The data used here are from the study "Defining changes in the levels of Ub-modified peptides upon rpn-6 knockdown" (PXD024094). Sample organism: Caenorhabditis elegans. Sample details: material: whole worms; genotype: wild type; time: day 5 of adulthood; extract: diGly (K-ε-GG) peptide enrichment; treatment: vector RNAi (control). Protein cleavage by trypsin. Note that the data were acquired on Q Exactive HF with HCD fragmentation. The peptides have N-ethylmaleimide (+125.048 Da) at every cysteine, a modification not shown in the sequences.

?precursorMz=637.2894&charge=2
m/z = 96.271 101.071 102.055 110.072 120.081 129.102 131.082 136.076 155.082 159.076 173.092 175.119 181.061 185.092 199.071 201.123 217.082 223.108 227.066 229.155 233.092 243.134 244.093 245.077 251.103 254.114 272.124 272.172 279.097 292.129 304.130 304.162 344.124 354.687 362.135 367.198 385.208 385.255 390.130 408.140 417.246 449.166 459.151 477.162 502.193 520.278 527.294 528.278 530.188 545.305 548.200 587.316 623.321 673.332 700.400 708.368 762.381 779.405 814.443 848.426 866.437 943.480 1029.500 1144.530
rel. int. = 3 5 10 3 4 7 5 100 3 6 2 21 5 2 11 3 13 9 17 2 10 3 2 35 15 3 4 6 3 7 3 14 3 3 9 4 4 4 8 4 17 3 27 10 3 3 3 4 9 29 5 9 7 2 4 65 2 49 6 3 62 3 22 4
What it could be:
#1 EDYSAYQIER: confident, 99%
PTMs: none
Precursor mass error: +1.6 ppm
Bond coverage: 9 of 9
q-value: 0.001
Protein's organism: Caenorhabditis elegans
Observed mass: 1272.564 Da
Peptide ends: one end was not made by the enzyme
Fragment ions:
immonium Y 136.076
y5 708.368
y7 866.437
y6 779.405
b2 245.077
y4 545.305
y8 1029.500
y1 175.119
y3 417.246
b2-H2O 227.066
YS internal 251.103
y2 304.162
a2 217.082
b4-H2O 477.162
a1 102.055
YS-H2O internal 233.092
YS-CO internal 223.108
b3-H2O 390.130
YQ internal 292.129
SA internal 159.076
immonium Q 101.071
b5-H2O 548.200
SA-CO internal 131.082
b3 408.140
y4-NH3 528.278
y9 1144.530
y4-H2O 527.294
y7-H2O 848.426
DY internal 279.097
IE internal 243.134
y5^2+ 354.687
y6-NH3 762.381